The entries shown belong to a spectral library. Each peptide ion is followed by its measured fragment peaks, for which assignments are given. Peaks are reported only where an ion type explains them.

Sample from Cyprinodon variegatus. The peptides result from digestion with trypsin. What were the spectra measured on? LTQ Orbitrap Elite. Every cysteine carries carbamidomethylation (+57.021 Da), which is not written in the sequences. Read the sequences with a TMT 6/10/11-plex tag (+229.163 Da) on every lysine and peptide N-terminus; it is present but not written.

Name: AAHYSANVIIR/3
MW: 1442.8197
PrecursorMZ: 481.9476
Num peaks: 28
110.071 65 imm. H
136.076 89 imm. Y
158.093 5 y1-NH3
175.119 24 y1
186.087 10 int(AN)
186.124 6 int(NV-CO)
214.119 9 int(NV)
230.170 18 intact tag
271.177 10 y2-NH3
273.120 13 int(SAN)
273.212 8 a1
285.156 7 int(ANV)
288.203 7 y2
301.208 34 b1
336.687 5 b4++
344.250 24 a2
372.188 9 int(SANV)
372.245 100 b2
401.287 9 y3
500.355 5 y4
509.303 83 b3
614.398 14 y5
685.436 16 y6
741.387 18 b5-H2O
759.399 12 b5
772.467 29 y7
935.532 12 y8
944.478 5 b7
Confidence in the match: 0.99

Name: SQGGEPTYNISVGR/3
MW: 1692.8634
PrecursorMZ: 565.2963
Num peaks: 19
102.055 19 imm. E
136.076 87 imm. Y
158.092 14 y1-NH3
175.119 36 y1
215.114 17 y2-NH3
230.170 61 intact tag
278.114 15 int(YN)
317.202 14 b1
417.266 16 a2
418.242 54 y4
502.282 42 b3
559.303 52 b4
645.367 56 y6
660.351 99 a5
688.347 100 b5
808.431 39 y7
868.434 27 b7-H2O
886.440 17 b7
909.476 21 y8
Confidence in the match: 0.99

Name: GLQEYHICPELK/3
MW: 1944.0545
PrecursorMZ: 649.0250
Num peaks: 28
102.055 4 imm. E
110.071 96 imm. H
133.043 4 imm. C(cam)
136.076 35 imm. Y
199.108 4 int(PE-CO)
227.103 5 int(PE)
230.170 37 intact tag
273.135 4 int(YH-CO)
287.191 5 b1
301.129 5 int(YH)
372.281 5 a2
376.275 26 y1
387.133 7 int(CPE)
400.275 16 b2
489.359 20 y2
500.339 4 a3
528.334 33 b3
600.390 4 y3-H2O
618.402 12 y3
629.382 26 a4
657.377 100 b4
715.455 46 y4
792.446 35 a5
820.440 75 b5
875.485 26 y5
929.501 22 a6
957.499 22 b6
988.566 4 y6
Confidence in the match: 0.99